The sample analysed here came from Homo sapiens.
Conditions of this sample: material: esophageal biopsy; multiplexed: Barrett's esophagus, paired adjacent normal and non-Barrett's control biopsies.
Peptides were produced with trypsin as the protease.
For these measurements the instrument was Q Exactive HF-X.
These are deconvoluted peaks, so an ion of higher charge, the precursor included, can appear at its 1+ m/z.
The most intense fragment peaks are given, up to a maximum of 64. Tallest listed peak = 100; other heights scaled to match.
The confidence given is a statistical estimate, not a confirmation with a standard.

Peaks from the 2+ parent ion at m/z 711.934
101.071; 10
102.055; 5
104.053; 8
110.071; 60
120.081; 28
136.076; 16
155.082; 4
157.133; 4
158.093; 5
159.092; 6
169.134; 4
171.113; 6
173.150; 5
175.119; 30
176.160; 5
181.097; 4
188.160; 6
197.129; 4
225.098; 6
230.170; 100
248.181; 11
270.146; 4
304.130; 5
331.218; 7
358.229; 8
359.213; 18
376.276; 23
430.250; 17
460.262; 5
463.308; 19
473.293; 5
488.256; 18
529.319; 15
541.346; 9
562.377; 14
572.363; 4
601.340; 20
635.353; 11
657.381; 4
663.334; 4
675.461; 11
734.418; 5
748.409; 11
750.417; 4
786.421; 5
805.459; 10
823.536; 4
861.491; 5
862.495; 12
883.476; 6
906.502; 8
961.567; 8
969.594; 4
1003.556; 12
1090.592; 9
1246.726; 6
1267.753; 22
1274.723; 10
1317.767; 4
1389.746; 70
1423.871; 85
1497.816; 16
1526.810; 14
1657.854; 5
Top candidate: [TMT6plex]-EELFIVSK[TMT6plex] - very high, 99%
Modified residues: a TMT 6/10/11-plex tag on the N-terminus and a TMT 6/10/11-plex tag on K8
Elemental formula: C61[13C]8H113N11[15N]2O18
Calculated mass: 1421.8536 Da
Cleavages seen: 7 of 7
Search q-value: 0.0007
Protein match: Aldo-keto reductase family 1 member B1 (AKR1B1, P15121)
Organism: Homo sapiens
Explained peaks:
m/z 230.170: intact tag
m/z 120.081: imm. F
m/z 376.276: y1
m/z 601.340: b3
m/z 463.308: y2
m/z 488.256: b2
m/z 359.213: b1
m/z 562.377: y3
m/z 675.461: y4
m/z 748.409: b4
m/z 331.218: a1
m/z 102.055: imm. E
m/z 861.491: b5
m/z 460.262: a2